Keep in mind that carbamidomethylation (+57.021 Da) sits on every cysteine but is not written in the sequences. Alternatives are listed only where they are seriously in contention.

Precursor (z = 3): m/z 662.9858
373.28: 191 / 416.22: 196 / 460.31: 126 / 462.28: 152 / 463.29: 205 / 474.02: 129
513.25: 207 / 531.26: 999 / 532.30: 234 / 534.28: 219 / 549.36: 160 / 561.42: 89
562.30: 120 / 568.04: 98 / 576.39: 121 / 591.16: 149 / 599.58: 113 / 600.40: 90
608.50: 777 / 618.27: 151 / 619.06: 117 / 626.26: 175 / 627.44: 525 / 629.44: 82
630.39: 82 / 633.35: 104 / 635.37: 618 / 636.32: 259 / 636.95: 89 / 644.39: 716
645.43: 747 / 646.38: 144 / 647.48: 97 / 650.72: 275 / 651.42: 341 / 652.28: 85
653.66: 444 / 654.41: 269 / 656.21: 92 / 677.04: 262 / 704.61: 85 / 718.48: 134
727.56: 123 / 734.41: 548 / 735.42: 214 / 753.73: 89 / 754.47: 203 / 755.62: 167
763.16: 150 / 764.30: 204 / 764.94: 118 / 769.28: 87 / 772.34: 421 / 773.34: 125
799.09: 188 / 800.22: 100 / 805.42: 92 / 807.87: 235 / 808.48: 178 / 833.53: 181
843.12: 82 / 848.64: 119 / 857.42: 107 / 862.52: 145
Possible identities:
1) CLVSPNTPQQQVTACQR, very strong, 99%
Formula: C80H135N27O28S2; Calculated mass: 1985.9411 Da; Precursor error: -2.8 ppm; Bonds covered: 10 of 16; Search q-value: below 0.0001
Identified fragments: 373.28 b3; 460.31 b4; 463.29 y3; 534.28 y4; 608.50 y10(2+); 618.27 y5-17 or b11-18(2+); 627.44 b11(2+); 635.37 y5; 636.32 y5 M+1; 677.04 b12(2+); 727.56 b13(2+); 734.41 y6; 735.42 y6 M+1; 763.16 b14(2+); 772.34 b7; 773.34 b7 M+1; 843.12 b15(2+); 857.42 y15(2+); 862.52 y7

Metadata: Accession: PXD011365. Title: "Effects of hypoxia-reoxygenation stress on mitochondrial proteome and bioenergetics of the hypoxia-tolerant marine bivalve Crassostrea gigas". In terms of species, the sample is from Magallana gigas. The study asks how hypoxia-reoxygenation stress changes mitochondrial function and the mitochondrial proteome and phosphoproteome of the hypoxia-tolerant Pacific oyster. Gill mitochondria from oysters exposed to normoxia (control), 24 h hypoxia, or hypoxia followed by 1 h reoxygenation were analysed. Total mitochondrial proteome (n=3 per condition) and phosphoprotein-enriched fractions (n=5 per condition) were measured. Conditions of this sample: material: gill mitochondria; extract: phosphoprotein-enriched mitochondrial proteins. The protein sample was treated with trypsin for digestion. Fragment tolerance: 0.5 m/z.